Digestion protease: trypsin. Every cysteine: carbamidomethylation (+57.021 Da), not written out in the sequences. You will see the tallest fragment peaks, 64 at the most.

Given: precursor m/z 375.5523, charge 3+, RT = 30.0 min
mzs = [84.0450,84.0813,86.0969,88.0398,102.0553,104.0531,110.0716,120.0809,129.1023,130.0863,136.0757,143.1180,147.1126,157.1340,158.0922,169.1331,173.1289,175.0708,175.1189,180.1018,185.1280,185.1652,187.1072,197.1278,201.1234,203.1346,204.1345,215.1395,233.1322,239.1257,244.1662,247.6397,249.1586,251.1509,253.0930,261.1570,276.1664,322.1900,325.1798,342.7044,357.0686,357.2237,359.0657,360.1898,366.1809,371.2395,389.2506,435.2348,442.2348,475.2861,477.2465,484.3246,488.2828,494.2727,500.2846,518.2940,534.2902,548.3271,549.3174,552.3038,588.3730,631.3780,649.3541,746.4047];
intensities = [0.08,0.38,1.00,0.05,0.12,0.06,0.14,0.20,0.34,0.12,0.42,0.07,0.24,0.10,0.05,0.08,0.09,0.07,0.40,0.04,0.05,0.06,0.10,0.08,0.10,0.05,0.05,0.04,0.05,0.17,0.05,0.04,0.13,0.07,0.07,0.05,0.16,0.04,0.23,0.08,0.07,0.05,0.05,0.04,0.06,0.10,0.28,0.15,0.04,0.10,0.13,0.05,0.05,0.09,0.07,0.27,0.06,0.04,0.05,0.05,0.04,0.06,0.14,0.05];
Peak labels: 84.0450 is E-H2O immonium; 84.0813 is K-NH3 immonium; 86.0969 is L/I immonium; 88.0398 is D immonium; 102.0553 is E immonium; 110.0716 is H immonium; 158.0922 is y1-NH3; 175.1189 is y1; 239.1257 is b4-NH3²⁺; 247.6397 is b4²⁺; 276.1664 is y2; 360.1898 is b6-NH3²⁺; 371.2395 is y3-H2O; 389.2506 is y3; 442.2348 is y7²⁺; 477.2465 is b4-NH3; 494.2727 is b4; 500.2846 is y4-H2O; 518.2940 is y4; 631.3780 is y5; 746.4047 is y6
Proposed peptide: KLHDLELTR, probability 99%
Mods: none
Formula: C49H85N15O15
Mass error: +0.1 ppm
Share of listed intensity explained: 48%
Backbone bonds with an ion: 7 of 8
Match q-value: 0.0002
Order not shown by the fragments: K1-L2